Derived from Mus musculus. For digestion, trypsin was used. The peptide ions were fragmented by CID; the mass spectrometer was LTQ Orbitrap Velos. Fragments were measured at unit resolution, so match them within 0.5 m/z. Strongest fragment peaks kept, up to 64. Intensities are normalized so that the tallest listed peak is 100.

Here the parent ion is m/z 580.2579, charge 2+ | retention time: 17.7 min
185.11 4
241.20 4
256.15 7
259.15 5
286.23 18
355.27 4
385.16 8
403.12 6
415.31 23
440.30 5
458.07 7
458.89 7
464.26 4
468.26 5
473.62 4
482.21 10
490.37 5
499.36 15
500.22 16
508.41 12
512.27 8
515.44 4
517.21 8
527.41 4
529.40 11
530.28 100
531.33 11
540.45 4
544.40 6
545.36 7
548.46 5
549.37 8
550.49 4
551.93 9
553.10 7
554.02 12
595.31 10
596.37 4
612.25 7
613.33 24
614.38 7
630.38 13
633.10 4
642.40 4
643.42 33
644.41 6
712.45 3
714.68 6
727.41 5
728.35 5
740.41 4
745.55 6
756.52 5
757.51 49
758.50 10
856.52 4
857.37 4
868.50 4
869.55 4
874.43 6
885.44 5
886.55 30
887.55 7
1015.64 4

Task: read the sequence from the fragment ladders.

A precursor at m/z 580.2579 with charge 2+ means a neutral mass of 1158.501 Da.

The y series is read from the C-terminus and starts from water plus a proton (19.018):
y 185.11: +166.09 = a gap that this step does not resolve
y 286.23: +101.12 = T
y 415.31: +129.08 = E
y 530.28: +114.97 = D
y 643.42: +113.14 = L/I
y 757.51: +114.09 = N
y 886.55: +129.04 = E
y 1015.64: +129.09 = E
Beyond the last y ion, up to the whole peptide (MH+): 143.87 = a gap, perhaps G + S

b series, read from the N-terminus, beginning at a proton (1.007):
b 517.21: +516.20 = a gap that this step does not resolve
b 630.38: +113.17 = L/I
b 874.43: +244.05 = a gap, perhaps D + E, or F + P, or L/I + M, or M(+15.99) + P
Step from the final b ion to the whole peptide (MH+ - H2O): 267.07 = a gap that this step does not resolve

So far the sequence reads (143.87 Da)EENLDET(166.09 Da), with masses in place of the unread parts. Read L as L or I.

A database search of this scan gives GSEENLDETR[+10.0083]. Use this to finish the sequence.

- GS: calculated 144.053, observed 143.87
- R[+10.0083]: calculated 166.109, observed 166.09
Whole peptide: calculated 1158.503 Da, measured 1158.501.

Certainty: 0.99
Assignments:
185.11 → y1
256.15 → b3-18
286.23 → y2
385.16 → b4-18
415.31 → y3
499.36 → b5-18 or y8-18^2+
500.22 → b5-17
508.41 → y8^2+
512.27 → y4-18
517.21 → b5
530.28 → y4
531.33 → y4 M+1
551.93 → y9^2+
612.25 → b6-18
613.33 → b6-17
614.38 → b6-17 M+1
630.38 → b6
643.42 → y5
644.41 → y5 M+1
727.41 → b7-18
740.41 → y6-17
757.51 → y6
758.50 → y6 M+1
857.37 → b8-17
868.50 → y7-18
874.43 → b8
886.55 → y7
887.55 → y7 M+1
1015.64 → y8